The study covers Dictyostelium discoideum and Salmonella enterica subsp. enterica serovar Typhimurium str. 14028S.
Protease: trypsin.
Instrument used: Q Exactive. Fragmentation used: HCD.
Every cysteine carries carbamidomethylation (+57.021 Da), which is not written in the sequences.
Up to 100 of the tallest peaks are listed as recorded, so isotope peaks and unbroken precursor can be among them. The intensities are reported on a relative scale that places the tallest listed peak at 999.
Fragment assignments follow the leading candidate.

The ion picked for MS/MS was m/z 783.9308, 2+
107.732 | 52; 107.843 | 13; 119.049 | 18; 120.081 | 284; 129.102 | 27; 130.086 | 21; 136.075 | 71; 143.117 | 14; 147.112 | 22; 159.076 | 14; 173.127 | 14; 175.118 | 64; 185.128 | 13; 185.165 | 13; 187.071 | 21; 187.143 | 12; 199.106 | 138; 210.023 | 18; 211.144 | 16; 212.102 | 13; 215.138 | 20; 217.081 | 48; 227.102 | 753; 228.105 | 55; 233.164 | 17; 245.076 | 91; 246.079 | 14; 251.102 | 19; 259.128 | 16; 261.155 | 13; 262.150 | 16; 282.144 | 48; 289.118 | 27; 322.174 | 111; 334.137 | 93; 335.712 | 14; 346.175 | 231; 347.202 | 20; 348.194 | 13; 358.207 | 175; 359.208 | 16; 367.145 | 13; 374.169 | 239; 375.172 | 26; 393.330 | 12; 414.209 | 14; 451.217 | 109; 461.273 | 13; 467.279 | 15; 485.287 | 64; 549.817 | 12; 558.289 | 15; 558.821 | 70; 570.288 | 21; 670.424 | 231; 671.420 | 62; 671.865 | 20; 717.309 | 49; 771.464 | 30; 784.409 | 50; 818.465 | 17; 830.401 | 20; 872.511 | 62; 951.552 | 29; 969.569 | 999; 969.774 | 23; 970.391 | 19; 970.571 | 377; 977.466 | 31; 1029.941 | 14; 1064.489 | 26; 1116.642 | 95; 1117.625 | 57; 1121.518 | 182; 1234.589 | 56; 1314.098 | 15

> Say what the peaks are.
{"120.081": "imm. F", "175.118": "y1", "185.128": "int(IA)", "199.106": "int(PT)", "211.144": "int(IP)", "227.102": "int(PE)", "228.105": "int(PE) isotope", "322.174": "b3", "346.175": "int(FPT)", "347.202": "y3", "374.169": "int(PEF)", "375.172": "int(PEF) isotope", "451.217": "b4", "485.287": "y9++", "549.817": "y10-H2O++", "558.821": "y10++", "670.424": "y6", "671.865": "y12++", "771.464": "y7", "872.511": "y8", "951.552": "y9-H2O", "969.569": "y9", "970.571": "y9 isotope", "977.466": "b9-NH3", "1116.642": "y10"}

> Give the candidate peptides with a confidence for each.
[-17.0265]-QIPEFPTTPIIATR - 99%

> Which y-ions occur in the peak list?
y1, y3, y6, y7, y8, y9, y10 and y12.

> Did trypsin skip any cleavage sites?
Missed sites: 0.

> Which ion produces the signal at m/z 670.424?
The ion observed at m/z 670.424 is y6. It represents the last 6 residues (PIIATR), charge 1+.